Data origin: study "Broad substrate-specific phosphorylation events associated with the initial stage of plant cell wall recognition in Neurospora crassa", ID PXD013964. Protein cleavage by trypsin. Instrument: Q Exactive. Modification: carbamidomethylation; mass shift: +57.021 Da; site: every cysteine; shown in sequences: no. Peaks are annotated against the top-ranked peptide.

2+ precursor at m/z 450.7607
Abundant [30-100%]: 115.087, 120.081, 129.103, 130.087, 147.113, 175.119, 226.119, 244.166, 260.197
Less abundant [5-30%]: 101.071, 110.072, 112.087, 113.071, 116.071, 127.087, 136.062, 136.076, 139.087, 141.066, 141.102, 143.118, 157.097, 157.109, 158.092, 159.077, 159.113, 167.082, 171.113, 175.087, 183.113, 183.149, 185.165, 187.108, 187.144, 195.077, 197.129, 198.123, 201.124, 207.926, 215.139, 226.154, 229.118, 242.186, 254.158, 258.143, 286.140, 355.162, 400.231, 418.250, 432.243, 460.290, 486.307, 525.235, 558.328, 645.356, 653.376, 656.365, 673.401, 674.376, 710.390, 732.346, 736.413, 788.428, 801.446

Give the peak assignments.
147.113 = y1 +K, 244.166 = y2 +P, 558.328 = y6, 645.356 = y7 +S, 801.446 = y9 +GV, 157.097 = b2 +VG, 130.087 = y1-NH3, 226.154 = y2-H2O, 139.087 = b2-H2O, 129.103 = a2, 258.143 = internal GSL

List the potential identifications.
1. VGVSGGSLPK, 0.99

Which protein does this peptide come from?
6-phosphogluconolactonase (ppm-1, Q7RYP0), residues 40 to 49.